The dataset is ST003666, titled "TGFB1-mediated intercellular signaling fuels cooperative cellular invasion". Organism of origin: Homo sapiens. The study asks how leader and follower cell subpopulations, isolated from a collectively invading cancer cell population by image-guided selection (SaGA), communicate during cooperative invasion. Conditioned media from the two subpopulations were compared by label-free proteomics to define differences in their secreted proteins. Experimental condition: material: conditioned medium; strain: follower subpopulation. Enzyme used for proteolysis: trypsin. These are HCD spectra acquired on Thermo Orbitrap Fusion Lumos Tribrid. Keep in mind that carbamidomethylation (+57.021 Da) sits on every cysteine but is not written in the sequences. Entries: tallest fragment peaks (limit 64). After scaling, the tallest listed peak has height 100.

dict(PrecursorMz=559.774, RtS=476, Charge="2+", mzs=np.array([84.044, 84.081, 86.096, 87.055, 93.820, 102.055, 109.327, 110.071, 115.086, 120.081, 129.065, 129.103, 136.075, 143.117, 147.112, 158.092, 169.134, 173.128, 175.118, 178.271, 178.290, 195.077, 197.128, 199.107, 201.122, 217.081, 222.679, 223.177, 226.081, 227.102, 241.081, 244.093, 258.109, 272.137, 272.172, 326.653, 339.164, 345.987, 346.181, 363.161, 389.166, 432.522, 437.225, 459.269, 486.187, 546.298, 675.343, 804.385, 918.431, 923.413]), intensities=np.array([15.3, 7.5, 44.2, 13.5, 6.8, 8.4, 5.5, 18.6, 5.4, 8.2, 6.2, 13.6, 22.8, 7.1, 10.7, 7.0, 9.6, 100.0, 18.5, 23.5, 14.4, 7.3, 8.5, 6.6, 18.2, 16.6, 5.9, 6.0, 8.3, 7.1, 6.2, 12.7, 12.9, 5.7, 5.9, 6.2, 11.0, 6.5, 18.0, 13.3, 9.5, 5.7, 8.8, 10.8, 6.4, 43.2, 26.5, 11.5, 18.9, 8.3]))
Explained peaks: 173.13 = a2+, 86.10 = immonium L/I, 546.30 = y5+, 675.34 = y6+, 918.43 = y8+, 175.12 = y1+, 201.12 = b2+, 346.18 = y3+, 217.08 = int. ES, 84.04 = immonium E-H2O, 87.06 = immonium N, 244.09 = int. NE, 804.39 = y7+, 459.27 = y4+, 102.06 = immonium E, 226.08 = int. NE-H2O, 158.09 = y1-NH3+, 272.14 = y2-NH3+
Call: SLNEESLGNR
Conf.: 0.99
Also possible: none in contention
Formula: C44H75N15O19
Theoretical neutral mass: 1117.5364 Da
Intensity explained: 57%
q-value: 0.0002
Organism: Homo sapiens
Measured neutral mass: 1117.533 Da
Peptide ends: one end was not made by the enzyme
Residues the ladder does not order: S1-L2, G8-N9